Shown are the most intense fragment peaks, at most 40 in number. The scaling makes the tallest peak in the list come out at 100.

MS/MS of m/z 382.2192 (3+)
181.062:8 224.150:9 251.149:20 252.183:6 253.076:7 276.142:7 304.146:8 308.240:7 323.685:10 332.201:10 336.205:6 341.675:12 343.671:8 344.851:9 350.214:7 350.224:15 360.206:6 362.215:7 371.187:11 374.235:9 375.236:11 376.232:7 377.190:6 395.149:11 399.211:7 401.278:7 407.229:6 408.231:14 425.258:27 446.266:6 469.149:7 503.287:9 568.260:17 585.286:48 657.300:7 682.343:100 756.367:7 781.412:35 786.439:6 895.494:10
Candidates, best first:
#1 IHLVPC[Carbamidomethyl]HLR (0.99)
Modified residues: carbamidomethylation on C6
Chemical formula: C51H85N17O11S
Mass error: +2.0 ppm
Bonds covered: 5 of 8
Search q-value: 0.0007
Protein: Aromatic-L-amino-acid decarboxylase (DDC, P20711)
Position in protein: 433-441
Neutral mass: 1143.636 Da
Stretches of unproven order: I1-H2, H7-R9
Assigned peaks:
* 682.343 = y5
* 585.286 = y4
* 781.412 = y6
* 425.258 = y3
* 251.149 = b2
* 568.260 = y4-NH3
* 408.231 = y3-NH3
* 341.675 = y5 2+
* 395.149 = int. PC[Carbamidomethyl]H
* 350.214 = int. HLV

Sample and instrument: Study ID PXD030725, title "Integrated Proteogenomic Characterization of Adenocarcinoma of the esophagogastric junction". organism=Homo sapiens. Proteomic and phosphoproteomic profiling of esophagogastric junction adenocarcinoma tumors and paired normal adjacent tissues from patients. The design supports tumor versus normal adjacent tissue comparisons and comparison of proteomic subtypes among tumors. The sample: material: esophagogastric junction tissue. Cleavage enzyme: trypsin. MS used: autoflex.